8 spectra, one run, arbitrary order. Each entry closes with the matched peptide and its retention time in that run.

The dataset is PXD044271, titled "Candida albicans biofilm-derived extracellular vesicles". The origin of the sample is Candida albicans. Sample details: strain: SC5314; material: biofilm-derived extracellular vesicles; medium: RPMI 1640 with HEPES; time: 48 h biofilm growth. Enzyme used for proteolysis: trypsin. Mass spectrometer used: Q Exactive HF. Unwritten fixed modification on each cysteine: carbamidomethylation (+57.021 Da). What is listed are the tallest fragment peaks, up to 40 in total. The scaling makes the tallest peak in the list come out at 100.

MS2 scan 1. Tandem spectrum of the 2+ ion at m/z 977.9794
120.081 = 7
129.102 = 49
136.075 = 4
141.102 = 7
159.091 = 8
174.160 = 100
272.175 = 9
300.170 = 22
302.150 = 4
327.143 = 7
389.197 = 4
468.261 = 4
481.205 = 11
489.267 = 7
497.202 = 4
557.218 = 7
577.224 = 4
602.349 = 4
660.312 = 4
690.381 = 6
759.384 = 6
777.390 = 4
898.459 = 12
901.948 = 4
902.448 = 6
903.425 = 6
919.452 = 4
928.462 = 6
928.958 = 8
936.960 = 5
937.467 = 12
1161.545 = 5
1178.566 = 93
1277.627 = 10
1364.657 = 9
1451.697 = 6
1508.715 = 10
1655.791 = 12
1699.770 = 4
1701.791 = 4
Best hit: LWFGSSVPYSNDINVEK
Match confidence: 99%
Peak identities: immonium F at 120.081, y1-H2O at 129.102, immonium Y at 136.075, immonium W at 159.091, a2 at 272.175, b2 at 300.170, y4 at 489.267, internal PYSND at 577.224, y5 at 602.349, b6-H2O at 660.312, b7-H2O at 759.384, b7 at 777.390, y10-NH3 at 1161.545, y10 at 1178.566, y11 at 1277.627, y12 at 1364.657, y13 at 1451.697, y14 at 1508.715, y15 at 1655.791
Eluted at 67.3 min

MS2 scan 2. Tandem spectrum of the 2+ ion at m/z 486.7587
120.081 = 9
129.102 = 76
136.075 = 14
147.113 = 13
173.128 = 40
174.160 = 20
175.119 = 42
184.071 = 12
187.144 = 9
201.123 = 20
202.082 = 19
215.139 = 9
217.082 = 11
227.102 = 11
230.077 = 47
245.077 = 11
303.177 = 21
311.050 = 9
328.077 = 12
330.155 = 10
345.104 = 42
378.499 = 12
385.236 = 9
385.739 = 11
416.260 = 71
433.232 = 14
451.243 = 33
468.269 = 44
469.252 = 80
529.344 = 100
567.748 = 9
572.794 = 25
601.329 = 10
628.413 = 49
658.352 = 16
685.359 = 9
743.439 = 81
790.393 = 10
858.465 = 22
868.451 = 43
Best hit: NDDVILQR
Match confidence: 99%
Peak identities: y1 at 175.119, a2 at 202.082, b2 at 230.077, y2 at 303.177, b3-NH3 at 328.077, b3 at 345.104, y3 at 416.260, y4 at 529.344, y5 at 628.413, y6 at 743.439, y7 at 858.465
Eluted at 40.7 min

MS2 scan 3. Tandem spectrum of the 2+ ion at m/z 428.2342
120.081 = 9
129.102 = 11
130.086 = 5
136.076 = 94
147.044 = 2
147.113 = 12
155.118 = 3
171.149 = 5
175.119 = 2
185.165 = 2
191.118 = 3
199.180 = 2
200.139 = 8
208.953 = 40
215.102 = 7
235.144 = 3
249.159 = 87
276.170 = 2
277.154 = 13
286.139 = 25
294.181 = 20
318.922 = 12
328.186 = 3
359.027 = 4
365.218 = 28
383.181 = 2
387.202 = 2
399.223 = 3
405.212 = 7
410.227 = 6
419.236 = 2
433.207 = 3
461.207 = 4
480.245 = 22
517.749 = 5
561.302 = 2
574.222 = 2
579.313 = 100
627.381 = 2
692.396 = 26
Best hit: YIVDAFK
Match confidence: 99%
Peak identities: immonium F at 120.081, y1-H2O at 129.102, y1-NH3 at 130.086, immonium Y at 136.076, y1 at 147.113, internal VD at 215.102, a2 at 249.159, y2-H2O at 276.170, b2 at 277.154, internal VDA at 286.139, y2 at 294.181, internal IVD at 328.186, y3 at 365.218, internal IVDA at 399.223, internal VDAF at 433.207, y4 at 480.245, y5-H2O at 561.302, y5 at 579.313, y6 at 692.396
Eluted at 51.8 min

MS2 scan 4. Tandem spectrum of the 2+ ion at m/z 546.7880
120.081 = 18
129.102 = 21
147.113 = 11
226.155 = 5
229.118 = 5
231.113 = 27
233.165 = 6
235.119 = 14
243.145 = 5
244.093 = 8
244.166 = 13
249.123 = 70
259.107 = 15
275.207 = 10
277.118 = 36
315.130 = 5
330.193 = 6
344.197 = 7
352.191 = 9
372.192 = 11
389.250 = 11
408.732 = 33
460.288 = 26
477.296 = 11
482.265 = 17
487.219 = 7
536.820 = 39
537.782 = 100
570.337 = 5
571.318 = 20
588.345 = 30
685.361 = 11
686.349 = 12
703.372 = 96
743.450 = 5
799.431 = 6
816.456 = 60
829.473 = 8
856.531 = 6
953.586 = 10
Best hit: EFIDQANKK
Match confidence: 99%
Peak identities: immonium F at 120.081, y1-H2O at 129.102, y1 at 147.113, internal ID at 229.118, internal NK at 243.145, internal DQ at 244.093, a2 at 249.123, b2-H2O at 259.107, y2 at 275.207, b2 at 277.118, internal DQA at 315.130, y6^2+ at 352.191, b3-H2O at 372.192, y3 at 389.250, y7^2+ at 408.732, y4 at 460.288, y8^2+ at 482.265, b4-H2O at 487.219, prec-H2O^2+ at 537.782, y5-NH3 at 571.318, y5 at 588.345, y6-H2O at 685.361, y6-NH3 at 686.349, y6 at 703.372, y7-NH3 at 799.431, y7 at 816.456
Eluted at 29.9 min

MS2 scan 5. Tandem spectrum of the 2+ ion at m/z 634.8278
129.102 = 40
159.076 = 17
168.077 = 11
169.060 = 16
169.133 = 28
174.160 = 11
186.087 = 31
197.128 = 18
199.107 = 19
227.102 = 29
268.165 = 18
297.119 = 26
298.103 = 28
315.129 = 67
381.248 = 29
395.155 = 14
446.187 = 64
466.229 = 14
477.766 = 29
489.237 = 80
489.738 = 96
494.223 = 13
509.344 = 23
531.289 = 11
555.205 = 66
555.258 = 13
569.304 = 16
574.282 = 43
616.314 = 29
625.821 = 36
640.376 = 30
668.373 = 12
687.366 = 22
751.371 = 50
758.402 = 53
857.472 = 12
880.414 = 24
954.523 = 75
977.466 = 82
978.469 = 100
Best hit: QGEPVALKPTDN
Match confidence: 99%
Peak identities: b2-H2O at 168.077, b2-NH3 at 169.060, b2 at 186.087, internal PVA at 268.165, b3-H2O at 297.119, b3-NH3 at 298.103, b3 at 315.129, internal PVAL at 381.248, b4-NH3 at 395.155, y4 at 446.187, y9^2+ at 477.766, b5-NH3 at 494.223, internal PVALK at 509.344, y5 at 574.282, prec-H2O^2+ at 625.821, y6 at 687.366, y7 at 758.402, y8 at 857.472, y9 at 954.523
Further peaks fit a co-eluting peptide: SAMPEGYVQER, charge 2, m/z 633.79; its peaks: b2 at 159.076, y4 at 531.289, y6 at 751.371, y7 at 880.414, y8 at 977.466
Eluted at 39.7 min

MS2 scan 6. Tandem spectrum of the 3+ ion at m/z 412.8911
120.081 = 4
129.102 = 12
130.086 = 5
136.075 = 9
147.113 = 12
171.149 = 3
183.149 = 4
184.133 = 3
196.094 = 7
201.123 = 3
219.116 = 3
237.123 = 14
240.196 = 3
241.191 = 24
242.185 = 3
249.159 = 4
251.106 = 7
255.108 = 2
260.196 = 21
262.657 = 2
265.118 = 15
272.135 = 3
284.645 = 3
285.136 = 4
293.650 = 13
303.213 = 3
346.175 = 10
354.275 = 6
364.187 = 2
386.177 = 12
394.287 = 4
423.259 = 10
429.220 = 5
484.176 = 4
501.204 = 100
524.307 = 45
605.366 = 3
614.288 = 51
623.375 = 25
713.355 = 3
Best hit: DRNDLVTYLK
Match confidence: 99%
Peak identities: y1-H2O at 129.102, y1-NH3 at 130.086, immonium Y at 136.075, y1 at 147.113, internal VT at 201.123, internal TY-CO at 237.123, y2-H2O at 242.185, b4^2+ at 251.106, b2-NH3 at 255.108, y2 at 260.196, y4^2+ at 262.657, internal TY at 265.118, b2 at 272.135, internal VTY-H2O at 346.175, internal VTY at 364.187, b3 at 386.177, y3 at 423.259, b4-NH3 at 484.176, b4 at 501.204, y4 at 524.307, y5-H2O at 605.366, b5 at 614.288, y5 at 623.375, b6 at 713.355
Eluted at 49.1 min

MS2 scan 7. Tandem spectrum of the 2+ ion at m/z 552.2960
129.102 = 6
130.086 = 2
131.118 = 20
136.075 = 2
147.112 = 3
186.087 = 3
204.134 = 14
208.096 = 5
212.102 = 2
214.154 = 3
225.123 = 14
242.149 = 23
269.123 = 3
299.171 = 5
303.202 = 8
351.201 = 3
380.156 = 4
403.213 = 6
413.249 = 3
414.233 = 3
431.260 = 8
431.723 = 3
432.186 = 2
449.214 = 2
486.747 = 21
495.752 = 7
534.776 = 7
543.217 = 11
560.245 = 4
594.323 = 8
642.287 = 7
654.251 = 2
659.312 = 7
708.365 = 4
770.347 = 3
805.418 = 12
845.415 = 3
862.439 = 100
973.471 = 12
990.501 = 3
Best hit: IQGPNYQVGK
Match confidence: 99%
Peak identities: y1-H2O at 129.102, y1-NH3 at 130.086, immonium Y at 136.075, y1 at 147.112, internal QG at 186.087, y2 at 204.134, internal PN at 212.102, a2 at 214.154, b2-NH3 at 225.123, b2 at 242.149, internal GPN at 269.123, b3 at 299.171, y3 at 303.202, y7^2+ at 403.213, y4-H2O at 413.249, y4-NH3 at 414.233, y4 at 431.260, y8^2+ at 431.723, internal GPNY at 432.186, y9^2+ at 495.752, y5 at 594.323, internal PNYQVG at 659.312, y6 at 708.365, y7 at 805.418, y8-NH3 at 845.415, y8 at 862.439, y9-NH3 at 973.471, y9 at 990.501
Eluted at 36.7 min

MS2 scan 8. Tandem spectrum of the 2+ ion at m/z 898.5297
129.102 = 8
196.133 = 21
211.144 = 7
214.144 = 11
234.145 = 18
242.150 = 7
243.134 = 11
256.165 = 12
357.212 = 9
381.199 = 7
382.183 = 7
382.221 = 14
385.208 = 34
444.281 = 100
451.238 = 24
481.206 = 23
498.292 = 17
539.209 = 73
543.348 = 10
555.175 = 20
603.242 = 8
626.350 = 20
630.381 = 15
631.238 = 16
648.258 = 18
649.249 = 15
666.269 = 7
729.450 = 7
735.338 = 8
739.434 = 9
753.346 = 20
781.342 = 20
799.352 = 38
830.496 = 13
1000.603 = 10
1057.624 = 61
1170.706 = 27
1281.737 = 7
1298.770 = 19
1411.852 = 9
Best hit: AAIEIQIGGLTVSVPISK
Match confidence: 99%
Peak identities: y1-H2O at 129.102, internal PI at 211.144, y2 at 234.145, internal IQ at 242.150, internal IE at 243.134, b3 at 256.165, a4 at 357.212, b4 at 385.208, y4 at 444.281, b5 at 498.292, y5 at 543.348, b6 at 626.350, y6 at 630.381, y7 at 729.450, b7 at 739.434, y8 at 830.496, y10 at 1000.603, y11 at 1057.624, y12 at 1170.706, y13-NH3 at 1281.737, y13 at 1298.770, y14 at 1411.852
Eluted at 85.2 min